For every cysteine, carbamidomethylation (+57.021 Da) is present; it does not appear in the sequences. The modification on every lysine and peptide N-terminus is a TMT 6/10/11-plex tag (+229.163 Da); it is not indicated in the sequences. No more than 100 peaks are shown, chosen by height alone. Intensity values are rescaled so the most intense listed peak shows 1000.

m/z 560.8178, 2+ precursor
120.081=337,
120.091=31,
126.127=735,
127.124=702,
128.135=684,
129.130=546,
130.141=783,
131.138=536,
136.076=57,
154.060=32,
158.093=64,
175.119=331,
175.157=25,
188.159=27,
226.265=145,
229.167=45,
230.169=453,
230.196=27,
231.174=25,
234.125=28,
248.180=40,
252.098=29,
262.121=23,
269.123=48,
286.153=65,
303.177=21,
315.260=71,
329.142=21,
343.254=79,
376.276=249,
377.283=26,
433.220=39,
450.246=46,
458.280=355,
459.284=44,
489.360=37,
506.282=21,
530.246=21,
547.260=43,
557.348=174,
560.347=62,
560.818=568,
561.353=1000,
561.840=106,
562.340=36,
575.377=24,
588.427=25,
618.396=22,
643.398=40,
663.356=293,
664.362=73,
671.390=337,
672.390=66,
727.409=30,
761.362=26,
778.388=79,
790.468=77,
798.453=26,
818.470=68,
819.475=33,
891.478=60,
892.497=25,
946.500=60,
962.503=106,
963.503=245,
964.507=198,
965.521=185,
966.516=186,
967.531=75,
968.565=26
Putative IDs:
- LDVNFQR (confidence 0.99)
Mods: only the fixed ones | Calculated monoisotopic mass: 1119.6239 Da | Bond coverage: 6 of 6 | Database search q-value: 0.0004 | Order not shown by the fragments: none
Fragment annotation:
imm(F): 120.081
reporter: 126.127
reporter: 127.124
reporter: 128.135
reporter: 129.130
reporter: 130.141
reporter: 131.138
y1-NH3: 158.093
y1: 175.119
cleaved tag: 230.169
cleaved tag 13C: 231.174
y2-NH3: 286.153
y2: 303.177
a1: 315.260
int DVN: 329.142
b1: 343.254
y3-NH3: 433.220
y3: 450.246
b2: 458.280
b2 13C: 459.284
y4-NH3: 547.260
b3: 557.348
prec++: 560.818
a4: 643.398
y5: 663.356
y5 13C: 664.362
b4: 671.390
b4 13C: 672.390
y6-NH3: 761.362
y6: 778.388

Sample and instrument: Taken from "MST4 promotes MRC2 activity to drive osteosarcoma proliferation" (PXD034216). The sample is from Homo sapiens. Sample details: strain: SaOS-2; material: osteosarcoma cells; tmt mix: MST4 overexpression and empty vector control, three replicates each. Cleavage enzyme: trypsin. Mass spectrometer: Orbitrap Fusion. Fragmentation method: HCD.